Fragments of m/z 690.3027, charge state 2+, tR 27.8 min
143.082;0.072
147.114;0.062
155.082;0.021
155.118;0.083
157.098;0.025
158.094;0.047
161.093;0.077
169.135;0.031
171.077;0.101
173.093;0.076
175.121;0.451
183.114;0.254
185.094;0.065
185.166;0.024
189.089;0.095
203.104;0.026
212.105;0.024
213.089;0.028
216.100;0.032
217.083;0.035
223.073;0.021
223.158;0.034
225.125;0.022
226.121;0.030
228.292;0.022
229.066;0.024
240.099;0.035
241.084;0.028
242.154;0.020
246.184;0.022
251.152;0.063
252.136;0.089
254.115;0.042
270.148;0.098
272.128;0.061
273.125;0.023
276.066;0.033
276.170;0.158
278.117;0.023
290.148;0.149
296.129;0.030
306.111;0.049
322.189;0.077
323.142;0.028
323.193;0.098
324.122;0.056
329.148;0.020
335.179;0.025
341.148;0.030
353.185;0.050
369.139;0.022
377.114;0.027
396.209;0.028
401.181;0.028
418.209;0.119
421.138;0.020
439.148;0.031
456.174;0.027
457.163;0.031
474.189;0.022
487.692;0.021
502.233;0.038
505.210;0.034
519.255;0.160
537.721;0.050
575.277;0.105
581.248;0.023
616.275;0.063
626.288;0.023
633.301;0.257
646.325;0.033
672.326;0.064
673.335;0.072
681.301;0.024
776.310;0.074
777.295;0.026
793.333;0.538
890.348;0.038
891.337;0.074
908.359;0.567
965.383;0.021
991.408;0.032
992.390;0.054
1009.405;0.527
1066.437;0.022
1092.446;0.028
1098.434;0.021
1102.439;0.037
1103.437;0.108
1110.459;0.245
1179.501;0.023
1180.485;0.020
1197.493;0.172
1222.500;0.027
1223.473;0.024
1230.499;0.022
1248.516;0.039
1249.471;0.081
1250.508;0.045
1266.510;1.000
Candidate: LS[Dehydrated]STTDC[Carbamidomethyl]NTQDR [0.90]
Modifications: dehydration on S2 and carbamidomethylation on C7
Calculated mass: 1378.5783 Da
Mass error: +9.1 ppm
Explained intensity: 70%
Backbone bonds with an ion: 11 of 11
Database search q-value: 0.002
Annotated peaks: y11 1266.510, y7 908.359, y6 793.333, y8 1009.405, y1 175.121, y5 633.301, b2 183.114, y9 1110.459, y10 1197.493, y4 519.255, y2 290.148, y3 418.209, int ST-H2O 171.077, b3 270.148, int ST 189.089, b3-H2O 252.136, a2 155.118, int ST-CO 161.093, y7-NH3 891.337, y6-NH3 776.310, int TT-H2O 185.094, y5-NH3 616.275, y8-NH3 992.390, b4-H2O 353.185, y1-NH3 158.094, y4-NH3 502.233, y7-H2O 890.348, int TD 217.083, y8^2 505.210, int DC[Carbamidomethyl] 276.066, y8-H2O 991.408, int NT 216.100, y9-H2O 1092.446, y3-NH3 401.181, int TDC[Carbamidomethyl] 377.114, int TT 203.104, precursor-H2O^2 681.301, y2-NH3 273.125, a3 242.154

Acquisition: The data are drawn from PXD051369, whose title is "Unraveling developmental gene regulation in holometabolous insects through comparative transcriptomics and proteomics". Derived from Bombyx mori. Experimental condition: material: whole animal; time: egg, freshly laid (white); stage: egg. The protein sample was treated with trypsin for digestion. Fragment spectra were generated by HCD and measured on Orbitrap Exploris 480.